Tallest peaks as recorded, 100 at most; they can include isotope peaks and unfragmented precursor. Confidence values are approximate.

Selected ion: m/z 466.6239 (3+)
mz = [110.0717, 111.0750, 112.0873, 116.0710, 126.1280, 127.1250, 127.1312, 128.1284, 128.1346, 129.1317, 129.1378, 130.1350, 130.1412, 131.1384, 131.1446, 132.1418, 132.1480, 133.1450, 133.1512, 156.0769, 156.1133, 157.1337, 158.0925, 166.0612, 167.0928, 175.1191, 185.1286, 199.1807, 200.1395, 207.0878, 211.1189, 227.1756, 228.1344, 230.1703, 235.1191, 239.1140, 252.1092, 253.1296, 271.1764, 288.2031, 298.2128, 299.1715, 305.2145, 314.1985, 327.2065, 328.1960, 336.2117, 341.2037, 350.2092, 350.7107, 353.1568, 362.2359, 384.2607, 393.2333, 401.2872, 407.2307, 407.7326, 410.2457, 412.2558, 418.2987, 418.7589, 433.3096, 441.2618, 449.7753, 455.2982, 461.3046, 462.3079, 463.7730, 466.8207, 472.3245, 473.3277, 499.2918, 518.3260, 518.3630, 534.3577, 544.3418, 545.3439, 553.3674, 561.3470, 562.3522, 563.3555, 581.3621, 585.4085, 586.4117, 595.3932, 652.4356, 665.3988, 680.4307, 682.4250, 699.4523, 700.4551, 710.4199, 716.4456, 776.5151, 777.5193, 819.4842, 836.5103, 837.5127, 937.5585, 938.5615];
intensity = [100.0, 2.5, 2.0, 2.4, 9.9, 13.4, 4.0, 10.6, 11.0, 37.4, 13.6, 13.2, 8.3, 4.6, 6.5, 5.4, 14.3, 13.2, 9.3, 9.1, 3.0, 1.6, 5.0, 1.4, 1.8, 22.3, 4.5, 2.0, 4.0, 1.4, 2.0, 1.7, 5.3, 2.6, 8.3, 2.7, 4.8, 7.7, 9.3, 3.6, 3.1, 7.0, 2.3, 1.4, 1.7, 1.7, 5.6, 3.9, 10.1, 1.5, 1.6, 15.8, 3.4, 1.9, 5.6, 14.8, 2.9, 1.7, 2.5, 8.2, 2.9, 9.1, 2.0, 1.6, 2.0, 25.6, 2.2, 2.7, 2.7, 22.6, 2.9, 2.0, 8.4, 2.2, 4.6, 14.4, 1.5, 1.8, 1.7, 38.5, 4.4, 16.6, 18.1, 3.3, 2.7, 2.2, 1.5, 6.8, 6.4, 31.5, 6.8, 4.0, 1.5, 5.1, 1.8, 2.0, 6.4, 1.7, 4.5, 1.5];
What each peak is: y1 +R at 175.1191, y2 +L at 288.2031, y3 +L at 401.2872, y4 +A at 472.3245, y5 +I at 585.4085, y6 +N at 699.4523, y7 +H at 836.5103, y7^2 at 418.7589, y8 +T at 937.5585, b1 +(+304.21)-G at 362.2359, b2 +V at 461.3046, b3 +T at 562.3522, b4^2 +H at 350.2092, b5^2 +N at 407.2307, b6^2 +I at 463.7730, b7^2 +A at 499.2918, y1-17 at 158.0925, y2-17 at 271.1764, y3-17 at 384.2607, y4-17 at 455.2982, y6-17 at 682.4250, y7-17 at 819.4842, y7-17^2 at 410.2457, b3-18 at 544.3418, b4-18^2 at 341.2037, a2 at 433.3096, a3 at 534.3577, IA-28 internal at 157.1337, IA internal at 185.1286, LL-28 internal at 199.1807, NI-28 internal at 200.1395, TH-28 internal at 211.1189, LL internal at 227.1756, NI internal at 228.1344, TH internal at 239.1140, HN internal at 252.1092, IAL internal at 298.2128, NIA internal at 299.1715, THN internal at 353.1568, NIAL internal at 412.2558, H immonium at 110.0717, R-17 immonium at 112.0873, tag ion at 305.2145, reporter at 126.1280, reporter at 127.1250, reporter at 127.1312, reporter at 128.1284, reporter at 128.1346, reporter at 129.1317, reporter at 129.1378, reporter at 130.1350, reporter at 130.1412, reporter at 131.1384, reporter at 131.1446, reporter at 132.1418, reporter at 132.1480, reporter at 133.1450, reporter at 133.1512, H immonium M+1 at 111.0750, b4^2 M+1 at 350.7107, b5^2 M+1 at 407.7326, b2 M+1 at 462.3079, y4 M+1 at 473.3277, b3-18 M+1 at 545.3439, b3 M+1 at 563.3555, y5 M+1 at 586.4117, y6 M+1 at 700.4551, y7 M+1 at 837.5127, y8 M+1 at 938.5615
Proposed peptide: (+304.21)-GVTHNIALLR (prob. 0.99)
Modified residues: a TMTpro tag on the N-terminus; Mass error: +1.7 ppm; Backbone bonds with an ion: 9 of 9; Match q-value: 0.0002; Residues the ladder does not order: none

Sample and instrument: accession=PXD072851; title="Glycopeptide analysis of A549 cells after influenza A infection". Protease used: trypsin. Fragmentation | HCD.